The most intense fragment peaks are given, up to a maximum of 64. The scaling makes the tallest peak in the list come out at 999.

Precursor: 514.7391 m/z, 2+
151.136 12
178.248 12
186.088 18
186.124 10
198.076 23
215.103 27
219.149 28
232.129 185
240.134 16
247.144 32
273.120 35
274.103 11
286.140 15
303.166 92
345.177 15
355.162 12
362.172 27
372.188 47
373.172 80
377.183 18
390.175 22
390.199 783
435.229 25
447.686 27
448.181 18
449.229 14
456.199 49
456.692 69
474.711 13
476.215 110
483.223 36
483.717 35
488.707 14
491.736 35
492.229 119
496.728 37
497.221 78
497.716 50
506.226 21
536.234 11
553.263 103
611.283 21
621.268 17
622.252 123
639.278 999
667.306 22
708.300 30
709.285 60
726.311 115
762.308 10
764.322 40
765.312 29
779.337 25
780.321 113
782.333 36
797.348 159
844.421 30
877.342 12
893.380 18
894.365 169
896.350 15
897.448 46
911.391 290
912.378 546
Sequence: VFDNYSANV - 99%
Calculated mass: 1027.4611 Da
Error: +2.5 ppm
Explained intensity: 83%
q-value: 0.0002
Observed mass: 1027.464 Da
Fragment ions: 186.088 internal AN, 215.103 y2-NH3, 219.149 a2, 232.129 y2, 247.144 b2, 273.120 internal SAN, 286.140 y3-NH3, 303.166 y3, 362.172 b3, 372.188 y4-H2O, 373.172 y4-NH3, 390.199 y4, 476.215 b4, 506.226 precursor-NH3++, 536.234 y5-NH3, 553.263 y5, 611.283 a5, 621.268 b5-H2O, 622.252 b5-NH3, 639.278 b5, 667.306 y6, 708.300 b6-H2O, 709.285 b6-NH3, 726.311 b6, 764.322 y7-H2O, 765.312 y7-NH3, 779.337 b7-H2O, 780.321 b7-NH3, 782.333 y7, 797.348 b7, 893.380 b8-H2O, 894.365 b8-NH3, 911.391 b8, 912.378 y8-NH3

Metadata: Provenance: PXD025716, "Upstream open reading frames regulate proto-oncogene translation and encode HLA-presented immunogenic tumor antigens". Species: Homo sapiens. Sample details: material: CD34-enriched hematopoietic progenitor cells from mobilized blood; clinical group: benign (no hematological malignancy); extract: HLA class I peptides (W6/32 immunoaffinity); method: nano-LC-MS/MS, Orbitrap Fusion Lumos, CID, positive. Enzyme field: none; sample not digested. Acquired with CID fragmentation.